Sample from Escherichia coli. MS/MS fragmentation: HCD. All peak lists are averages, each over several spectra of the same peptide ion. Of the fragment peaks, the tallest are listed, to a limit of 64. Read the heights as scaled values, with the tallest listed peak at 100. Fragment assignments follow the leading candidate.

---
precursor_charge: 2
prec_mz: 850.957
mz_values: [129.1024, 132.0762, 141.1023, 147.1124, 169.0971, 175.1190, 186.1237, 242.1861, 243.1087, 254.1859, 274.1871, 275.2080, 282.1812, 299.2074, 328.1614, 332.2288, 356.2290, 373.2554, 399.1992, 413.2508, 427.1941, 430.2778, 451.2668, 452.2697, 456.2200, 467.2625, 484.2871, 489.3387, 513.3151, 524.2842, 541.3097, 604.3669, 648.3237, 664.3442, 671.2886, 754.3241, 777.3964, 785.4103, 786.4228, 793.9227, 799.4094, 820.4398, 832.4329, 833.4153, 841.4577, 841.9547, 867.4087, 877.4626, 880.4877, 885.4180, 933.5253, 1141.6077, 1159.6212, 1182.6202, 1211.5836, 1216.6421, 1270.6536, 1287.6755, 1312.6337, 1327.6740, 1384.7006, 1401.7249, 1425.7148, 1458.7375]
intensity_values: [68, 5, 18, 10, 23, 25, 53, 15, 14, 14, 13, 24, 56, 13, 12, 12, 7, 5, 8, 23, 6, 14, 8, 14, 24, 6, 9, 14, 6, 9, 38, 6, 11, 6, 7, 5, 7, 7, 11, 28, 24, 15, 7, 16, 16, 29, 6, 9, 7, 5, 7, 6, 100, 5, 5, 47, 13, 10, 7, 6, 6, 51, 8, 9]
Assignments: {"129.10": "y1-18", "147.11": "y1", "275.21": "y2", "282.18": "b2-18", "467.26": "y8(2+)", "489.34": "y4", "524.28": "b4-18", "604.37": "y5", "671.29": "internal-PELSED", "785.41": "y13-18(2+)", "820.44": "y7", "841.95": "parent-18(2+)", "933.53": "y8", "1141.61": "y10-18", "1159.62": "y10", "1270.65": "y11-17", "1287.68": "y11", "1384.70": "y12-17", "1401.72": "y12"}
Peptide call: LK[Carboxymethyl]NQPELSEDTIKK
Reliability: 99%
Modified residues: carboxymethylation on K2
Chemical formula: C73H125N19O27
Monoisotopic mass: 1699.8992 Da
Explained intensity: 42%
Backbone bonds with an ion: 9 of 13
Taxon: Escherichia coli
Order taken from the database: L1-K2, P5-E6, S8-E9, T11-I12